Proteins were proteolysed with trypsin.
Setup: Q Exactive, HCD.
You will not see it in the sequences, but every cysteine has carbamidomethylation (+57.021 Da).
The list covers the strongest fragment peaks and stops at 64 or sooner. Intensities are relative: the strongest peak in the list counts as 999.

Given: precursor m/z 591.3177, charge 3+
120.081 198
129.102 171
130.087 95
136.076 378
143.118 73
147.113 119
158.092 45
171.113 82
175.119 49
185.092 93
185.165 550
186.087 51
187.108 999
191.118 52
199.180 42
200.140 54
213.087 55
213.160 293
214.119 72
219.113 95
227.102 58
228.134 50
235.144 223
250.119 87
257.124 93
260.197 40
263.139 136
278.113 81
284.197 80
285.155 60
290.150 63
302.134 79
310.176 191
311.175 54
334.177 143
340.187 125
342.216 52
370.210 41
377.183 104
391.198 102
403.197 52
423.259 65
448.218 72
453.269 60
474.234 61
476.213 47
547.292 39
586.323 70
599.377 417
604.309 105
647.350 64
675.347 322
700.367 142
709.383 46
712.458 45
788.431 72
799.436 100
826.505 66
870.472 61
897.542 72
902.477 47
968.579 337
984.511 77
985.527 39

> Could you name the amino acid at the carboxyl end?
K = lysine.

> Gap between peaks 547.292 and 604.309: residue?
With a residue mass of 57.021, glycine (G) matches the gap of 57.017.

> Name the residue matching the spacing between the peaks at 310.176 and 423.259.
Observed 113.083, residue mass 113.084, matched to leucine or isoleucine (L/I).

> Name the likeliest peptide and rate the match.
* KAFAEGAINAVNYIYK (prob. 0.99)

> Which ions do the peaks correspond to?
immonium Y = 136.08, b7 = 675.35, immonium F = 120.08, y2 = 310.18, y1-H2O = 129.10, y5 = 700.37, y1 = 147.11, b6 = 604.31, internal-VNY = 377.18, internal-NYI = 391.20, y6 = 799.44, y1-NH3 = 130.09, y8 = 984.51, internal-AVNY = 448.22, b8 = 788.43, y4 = 586.32, y3 = 423.26, a7 = 647.35, internal-AFA = 290.15, y7 = 870.47, y4-NH3²⁺ = 285.16, b2 = 200.14, b9 = 902.48, internal-AINA = 370.21, b5 = 547.29